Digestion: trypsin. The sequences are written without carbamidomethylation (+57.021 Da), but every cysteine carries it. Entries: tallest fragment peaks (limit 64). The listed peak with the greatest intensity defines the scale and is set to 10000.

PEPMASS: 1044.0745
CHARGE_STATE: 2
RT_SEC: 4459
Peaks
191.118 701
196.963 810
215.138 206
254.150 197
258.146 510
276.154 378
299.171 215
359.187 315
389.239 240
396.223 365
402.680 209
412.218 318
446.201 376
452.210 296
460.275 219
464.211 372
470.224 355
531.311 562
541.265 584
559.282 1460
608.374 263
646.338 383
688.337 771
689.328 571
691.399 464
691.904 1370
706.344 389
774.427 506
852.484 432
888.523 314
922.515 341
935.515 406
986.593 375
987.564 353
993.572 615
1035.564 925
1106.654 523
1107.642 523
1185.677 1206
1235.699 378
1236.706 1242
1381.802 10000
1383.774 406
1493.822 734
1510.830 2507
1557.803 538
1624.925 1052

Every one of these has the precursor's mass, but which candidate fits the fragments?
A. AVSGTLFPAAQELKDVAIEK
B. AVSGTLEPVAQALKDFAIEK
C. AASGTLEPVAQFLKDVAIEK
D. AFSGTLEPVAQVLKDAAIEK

D, i.e. AFSGTLEPVAQVLKDAAIEK.

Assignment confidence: 99%
Fragment ions:
a2+	191.118
int(TL)	215.138
y2-H2O+	258.146
y2+	276.154
int(VAQ)	299.171
y3+	389.239
int(PVAQ)	396.223
b5-H2O+	446.201
y4+	460.275
b5+	464.211
y5+	531.311
b6-H2O+	559.282
int(PVAQVL)	608.374
y6+	646.338
b7-H2O+	688.337
y13++	691.399
b7+	706.344
y7+	774.427
y9+	986.593
precursor-NH3++	1035.564
y11+	1185.677
y13+	1381.802
y14-NH3+	1493.822
y14+	1510.830